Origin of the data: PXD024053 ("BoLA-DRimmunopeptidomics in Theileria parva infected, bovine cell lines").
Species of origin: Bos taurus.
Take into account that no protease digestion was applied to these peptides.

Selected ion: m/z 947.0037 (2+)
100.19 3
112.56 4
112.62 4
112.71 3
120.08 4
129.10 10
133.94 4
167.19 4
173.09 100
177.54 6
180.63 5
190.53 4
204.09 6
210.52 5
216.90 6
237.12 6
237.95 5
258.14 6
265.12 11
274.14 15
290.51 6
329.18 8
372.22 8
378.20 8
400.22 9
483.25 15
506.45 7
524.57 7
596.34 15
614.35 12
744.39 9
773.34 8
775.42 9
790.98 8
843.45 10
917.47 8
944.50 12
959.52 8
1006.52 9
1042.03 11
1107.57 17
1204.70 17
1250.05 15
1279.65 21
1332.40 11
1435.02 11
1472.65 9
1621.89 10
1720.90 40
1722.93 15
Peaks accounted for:
mz,ion
173.09,y2
258.14,b3
274.14,y3
329.18,b4
372.22,a5
378.20,int TLY
400.22,b5
483.25,b6-H2O
596.34,b7-H2O
614.35,b7
959.52,b10-H2O
1204.70,b12
1279.65,y12
1720.90,b17
Putative peptide: SGLAATLYSLKVTQDATPG (confidence 90%)
PTMs: none
Calculated mass: 1891.9891 Da
Error: +2.0 ppm
Share of listed intensity explained: 50%
Bonds covered: 7 of 18
Source protein: Hydroxymethylglutaryl-CoA synthase (HMGCS1, F6RJG0)
Species: Bos taurus
Order not fixed by the main ion series: S1-L3, T6-L7, Y8-V12, T13-A16, P18-G19